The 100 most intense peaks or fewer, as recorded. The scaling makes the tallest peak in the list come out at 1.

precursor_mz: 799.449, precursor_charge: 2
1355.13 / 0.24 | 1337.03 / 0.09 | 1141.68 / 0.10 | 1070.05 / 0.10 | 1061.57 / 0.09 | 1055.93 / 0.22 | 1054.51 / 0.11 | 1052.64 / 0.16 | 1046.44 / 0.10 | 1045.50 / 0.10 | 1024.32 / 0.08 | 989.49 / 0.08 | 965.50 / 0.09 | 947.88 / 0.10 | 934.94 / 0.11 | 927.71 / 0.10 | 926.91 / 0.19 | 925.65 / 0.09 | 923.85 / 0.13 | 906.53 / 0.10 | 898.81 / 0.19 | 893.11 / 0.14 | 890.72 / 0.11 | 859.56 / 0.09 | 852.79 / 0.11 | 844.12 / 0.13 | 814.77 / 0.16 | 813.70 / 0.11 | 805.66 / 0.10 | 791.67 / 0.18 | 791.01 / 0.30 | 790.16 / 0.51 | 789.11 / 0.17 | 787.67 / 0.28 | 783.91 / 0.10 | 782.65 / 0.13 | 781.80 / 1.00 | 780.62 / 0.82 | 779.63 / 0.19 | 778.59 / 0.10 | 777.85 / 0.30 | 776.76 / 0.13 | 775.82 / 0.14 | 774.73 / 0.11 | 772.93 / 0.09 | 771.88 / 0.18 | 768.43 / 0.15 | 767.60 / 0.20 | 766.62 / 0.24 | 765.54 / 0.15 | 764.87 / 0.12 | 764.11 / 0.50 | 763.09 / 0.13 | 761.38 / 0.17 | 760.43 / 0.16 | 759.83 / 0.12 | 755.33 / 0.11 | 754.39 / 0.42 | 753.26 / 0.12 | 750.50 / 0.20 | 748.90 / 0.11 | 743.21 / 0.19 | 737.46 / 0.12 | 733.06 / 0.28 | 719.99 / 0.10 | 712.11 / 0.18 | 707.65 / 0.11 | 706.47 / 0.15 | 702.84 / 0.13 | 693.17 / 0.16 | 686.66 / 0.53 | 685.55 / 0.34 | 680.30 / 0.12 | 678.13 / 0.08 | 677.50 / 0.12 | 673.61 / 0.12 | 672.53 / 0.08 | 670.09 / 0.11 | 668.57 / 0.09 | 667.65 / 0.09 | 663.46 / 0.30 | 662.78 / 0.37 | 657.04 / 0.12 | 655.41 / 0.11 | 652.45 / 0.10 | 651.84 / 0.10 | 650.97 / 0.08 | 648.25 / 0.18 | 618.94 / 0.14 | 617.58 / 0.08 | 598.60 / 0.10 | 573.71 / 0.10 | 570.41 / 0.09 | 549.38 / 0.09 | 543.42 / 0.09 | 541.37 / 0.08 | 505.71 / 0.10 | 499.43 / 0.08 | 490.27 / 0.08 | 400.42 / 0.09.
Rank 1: IINSDEIQSVVRPK
Match confidence: near certain
Elemental formula: C69H120N20O23; Theoretical neutral mass: 1596.8835 Da; Share of listed intensity explained: 17%; Cleavages seen: 8 of 13; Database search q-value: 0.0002; Neutral mass: 1596.883 Da
Ion assignments: 499.43 y4, 598.60 y5, 685.55 y6, 813.70 y7, 926.91 y8, 1055.93 y9, 686.66 y12++, 543.42 b5, 672.53 b6, 1355.13 b12, 655.41 b6-NH3, 1337.03 b12-H2O, 400.42 y3 or a4, 790.16 precursor-H2O++, 927.71 y8 isotope

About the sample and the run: Sampled organism(s): Selaginella moellendorffii. Conditions of this sample: run type: fraction series; material: green tissue; extract: native protein extract, size exclusion chromatography; fraction: SEC fraction 03. Proteins were proteolysed with trypsin. Acquisition instrument: Orbitrap Fusion Lumos. Fragment m/z values are accurate only to about 0.5.